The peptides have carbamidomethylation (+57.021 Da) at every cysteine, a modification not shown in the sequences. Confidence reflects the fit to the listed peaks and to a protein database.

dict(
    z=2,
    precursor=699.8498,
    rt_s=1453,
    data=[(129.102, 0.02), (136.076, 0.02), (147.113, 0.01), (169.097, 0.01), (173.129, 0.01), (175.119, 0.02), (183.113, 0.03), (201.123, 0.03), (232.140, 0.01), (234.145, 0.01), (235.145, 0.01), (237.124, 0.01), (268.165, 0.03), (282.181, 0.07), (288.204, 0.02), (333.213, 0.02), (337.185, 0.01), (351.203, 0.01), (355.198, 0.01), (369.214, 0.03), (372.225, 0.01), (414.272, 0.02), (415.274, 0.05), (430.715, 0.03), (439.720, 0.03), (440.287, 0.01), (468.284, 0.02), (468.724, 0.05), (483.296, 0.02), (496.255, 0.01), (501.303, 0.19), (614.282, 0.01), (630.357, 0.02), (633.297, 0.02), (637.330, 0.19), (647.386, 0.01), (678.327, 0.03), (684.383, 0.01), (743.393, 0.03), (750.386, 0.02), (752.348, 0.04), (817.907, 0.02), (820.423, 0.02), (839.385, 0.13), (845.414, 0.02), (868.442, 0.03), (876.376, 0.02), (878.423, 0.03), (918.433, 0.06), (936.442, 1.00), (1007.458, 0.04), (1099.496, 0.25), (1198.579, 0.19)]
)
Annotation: 175.119 -> y_1; 637.330 -> y_5; 752.348 -> y_6; 839.385 -> y_7; 936.442 -> y_8; 468.724 -> y_8++; 1099.496 -> y_9; 1198.579 -> y_10; 201.123 -> b_2; 918.433 -> y_8-H2O; 183.113 -> b_2-H2O; 282.181 -> b_3-H2O; 173.129 -> a_2; 136.076 -> immonium Y
Possible identities:
#1 VTVYPSDYGLER	99%
PTMs: none
Molecular formula: C63H95N15O21
Precursor error: +1.7 ppm
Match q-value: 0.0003
Observed mass: 1397.685 Da

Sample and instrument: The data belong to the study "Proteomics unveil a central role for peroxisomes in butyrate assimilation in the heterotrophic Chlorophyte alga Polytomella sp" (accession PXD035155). The sample under study is from Polytomella sp. SAG 198.80. Enzymatic digestion was performed using trypsin. Measurements were performed with Q Exactive HF as the instrument.